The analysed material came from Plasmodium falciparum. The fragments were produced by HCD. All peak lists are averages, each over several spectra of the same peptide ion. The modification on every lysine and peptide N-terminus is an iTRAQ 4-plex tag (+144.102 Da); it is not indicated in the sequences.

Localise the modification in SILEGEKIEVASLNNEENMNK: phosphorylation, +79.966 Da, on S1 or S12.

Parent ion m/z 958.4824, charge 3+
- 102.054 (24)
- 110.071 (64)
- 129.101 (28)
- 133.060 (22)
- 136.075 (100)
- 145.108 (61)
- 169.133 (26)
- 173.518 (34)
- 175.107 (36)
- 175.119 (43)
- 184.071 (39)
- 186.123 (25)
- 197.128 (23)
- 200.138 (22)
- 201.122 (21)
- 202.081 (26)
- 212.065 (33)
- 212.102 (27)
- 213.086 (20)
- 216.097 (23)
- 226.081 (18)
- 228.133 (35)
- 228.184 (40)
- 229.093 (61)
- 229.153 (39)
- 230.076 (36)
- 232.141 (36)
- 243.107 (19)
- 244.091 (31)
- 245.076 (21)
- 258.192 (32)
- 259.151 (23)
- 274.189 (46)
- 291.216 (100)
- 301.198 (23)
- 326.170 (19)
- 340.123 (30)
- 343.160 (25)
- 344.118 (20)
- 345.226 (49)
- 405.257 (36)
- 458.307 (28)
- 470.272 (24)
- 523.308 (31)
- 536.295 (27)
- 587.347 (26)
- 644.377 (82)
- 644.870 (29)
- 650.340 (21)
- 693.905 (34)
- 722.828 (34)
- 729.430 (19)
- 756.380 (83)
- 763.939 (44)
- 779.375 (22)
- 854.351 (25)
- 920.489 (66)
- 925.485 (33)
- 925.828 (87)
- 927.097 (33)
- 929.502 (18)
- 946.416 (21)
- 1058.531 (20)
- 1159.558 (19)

Answer: S12 (SILEGEKIEVAS[Phospho]LNNEENMNK). Localization to S12 is in line with b_1 at 232.141, b_2 at 345.226 and b_5 at 644.377; localization to S1 is not.

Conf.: confident
Fragment annotation: 102.05 [immonium E] | 145.11 [tag ion] | 232.14 [b_1] | 274.19 [y_1-NH3] | 291.22 [y_1] | 345.23 [b_2] | 405.26 [y_2] | 458.31 [b_3] | 523.31 [b_7^2+] | 536.30 [y_3] | 587.35 [b_4] | 644.38 [b_5] | 650.34 [y_4] | 693.91 [b_10^2+] | 729.43 [b_11^2+] | 763.94 [b_12-H3PO4^2+] | 779.38 [y_5] | 925.83 [precursor-H3PO4^3+] | 1159.56 [y_18-H3PO4^2+]